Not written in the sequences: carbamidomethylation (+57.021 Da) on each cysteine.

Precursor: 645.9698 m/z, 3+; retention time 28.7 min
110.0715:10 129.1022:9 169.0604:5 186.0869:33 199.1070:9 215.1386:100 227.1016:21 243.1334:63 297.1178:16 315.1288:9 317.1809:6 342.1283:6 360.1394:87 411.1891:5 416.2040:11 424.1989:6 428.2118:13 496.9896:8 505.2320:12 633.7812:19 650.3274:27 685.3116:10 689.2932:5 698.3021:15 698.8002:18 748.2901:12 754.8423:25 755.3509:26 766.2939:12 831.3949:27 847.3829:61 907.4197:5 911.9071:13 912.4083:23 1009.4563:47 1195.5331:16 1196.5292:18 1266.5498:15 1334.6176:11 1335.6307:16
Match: LEGQLEAGEPKEGTHPED
Estimated probability: 0.99
Modifications: none | Molecular formula: C81H126N22O33 | Monoisotopic mass: 1934.8858 Da | Error: +0.9 ppm | Matched intensity: 81% | Precursor neutral mass: 1934.888 Da | Order not fixed by the main ion series: G3-Q4, A7-E9, K11-H15, P16-D18
Marked peaks: 360.1394 -> y3, 912.4083 -> y8, 1009.4563 -> y9, 505.2320 -> y9++, 1266.5498 -> y12, 633.7812 -> y12++, 698.3021 -> y13++, 754.8423 -> y14++, 847.3829 -> y16++, 911.9071 -> y17++, 243.1334 -> b2, 428.2118 -> b4, 342.1283 -> y3-H2O, 766.2939 -> y7-H2O, 689.2932 -> y13-H2O++, 411.1891 -> b4-NH3, 215.1386 -> a2, 186.0869 -> int GQ, 199.1070 -> int EP-CO, 227.1016 -> int EP, 297.1178 -> int EGQ-H2O, 315.1288 -> int EGQ, 650.3274 -> int PKEGTH, 110.0715 -> imm(H), 698.8002 -> y13++ M+1, 755.3509 -> y14++ M+1

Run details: Sample origin: Homo sapiens. The fragmentation method was HCD.